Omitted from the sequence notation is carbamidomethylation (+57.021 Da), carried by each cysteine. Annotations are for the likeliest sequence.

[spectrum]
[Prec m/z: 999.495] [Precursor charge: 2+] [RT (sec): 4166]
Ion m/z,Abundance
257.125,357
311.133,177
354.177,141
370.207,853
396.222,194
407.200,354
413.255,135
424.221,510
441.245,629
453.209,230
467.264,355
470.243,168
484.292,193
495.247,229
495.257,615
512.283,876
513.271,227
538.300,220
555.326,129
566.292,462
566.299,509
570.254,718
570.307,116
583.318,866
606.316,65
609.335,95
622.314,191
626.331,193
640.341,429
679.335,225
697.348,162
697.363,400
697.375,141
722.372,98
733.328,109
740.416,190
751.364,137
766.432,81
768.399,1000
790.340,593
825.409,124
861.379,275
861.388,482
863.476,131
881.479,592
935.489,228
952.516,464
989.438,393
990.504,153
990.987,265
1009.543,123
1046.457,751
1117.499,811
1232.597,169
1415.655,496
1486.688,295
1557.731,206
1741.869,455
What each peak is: 407.20 (y3) | 570.25 (y4) | 733.33 (y5) | 790.34 (y6) | 861.38 (y7) | 989.44 (y9) | 1046.46 (y10) | 1117.50 (y11) | 1415.66 (y15) | 1486.69 (y16) | 1557.73 (y17) | 1741.87 (y19) | 257.13 (b3) | 370.21 (b4) | 441.25 (b5) | 512.28 (b6) | 583.32 (b7) | 640.34 (b8) | 697.36 (b9) | 768.40 (b10) | 881.48 (b11) | 952.52 (b12) | 1009.54 (b13) | 424.22 (b5-NH3) | 495.26 (b6-NH3) | 566.29 (b7-NH3) | 751.36 (b10-NH3) | 863.48 (b11-H2O) | 935.49 (b12-NH3) | 555.33 (a7) | 990.99 (p-NH3++)
Matches:
1) NAALAAAGGALAGGAAGYYMEK - 0.99
PTMs: none
Chemical formula: C87H136N24O28S
Observed mass: 1996.975 Da
Stretches of unproven order: N1-A3, G14-A15, M20-K22

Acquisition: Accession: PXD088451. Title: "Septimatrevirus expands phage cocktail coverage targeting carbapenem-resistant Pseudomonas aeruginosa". Proteins extracted in SDT buffer at 95°C, FASP digestion with trypsin, peptides extracted with formic acid/acetonitrile into PEG-preloaded vials; nanoLC (RSLC, 2-column, 108 min) DDA on timsTOF HT. Protein digestion was performed with trypsin. Tandem mass spectra were obtained on timsTOF HT.